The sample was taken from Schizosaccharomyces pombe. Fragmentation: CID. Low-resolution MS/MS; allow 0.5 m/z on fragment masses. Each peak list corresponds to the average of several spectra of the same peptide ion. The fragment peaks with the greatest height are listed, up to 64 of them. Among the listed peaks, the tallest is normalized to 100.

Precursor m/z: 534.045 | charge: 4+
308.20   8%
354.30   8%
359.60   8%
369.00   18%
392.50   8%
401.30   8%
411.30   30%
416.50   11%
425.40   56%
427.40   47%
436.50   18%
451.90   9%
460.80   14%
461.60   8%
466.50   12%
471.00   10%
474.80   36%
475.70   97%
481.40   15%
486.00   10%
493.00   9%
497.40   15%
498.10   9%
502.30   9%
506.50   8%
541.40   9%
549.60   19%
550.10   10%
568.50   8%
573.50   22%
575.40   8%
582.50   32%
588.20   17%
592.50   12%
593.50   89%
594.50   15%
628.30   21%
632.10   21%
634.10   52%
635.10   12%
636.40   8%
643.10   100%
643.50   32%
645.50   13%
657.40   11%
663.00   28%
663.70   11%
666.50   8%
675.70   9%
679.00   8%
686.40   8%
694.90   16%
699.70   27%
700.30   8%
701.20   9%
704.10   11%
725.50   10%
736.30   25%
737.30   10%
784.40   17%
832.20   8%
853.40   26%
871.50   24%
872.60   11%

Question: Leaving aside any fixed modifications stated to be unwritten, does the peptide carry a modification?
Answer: Nope.

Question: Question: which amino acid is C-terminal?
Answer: Lysine, symbol K.

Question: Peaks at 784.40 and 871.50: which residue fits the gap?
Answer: A residue mass of 87.03, that of serine (S), matches the observed gap of 87.10.

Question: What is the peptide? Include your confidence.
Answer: FSHVQHLVSQVSGVLRPDK, probability 0.99

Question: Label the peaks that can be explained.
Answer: 425.40 b7^2, 474.80 b8^2, 486.00 y9^2, 550.10 y10^2, 582.50 b10^2, 593.50 y11^2, 628.30 y5, 632.10 b11^2, 643.10 y12^2, 666.50 b12-H2O^2, 699.70 y13^2, 704.10 b13^2, 736.30 b6, 737.30 b6 M+1, 784.40 y7, 832.20 y15^2, 871.50 y8, 872.60 y8 M+1

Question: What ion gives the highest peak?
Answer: The peak at m/z 643.10 is y12^2: the last 12 residues (VSQVSGVLRPDK), charge 2+.

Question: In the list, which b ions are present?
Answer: b6, b7, b8, b10, b11 and b13.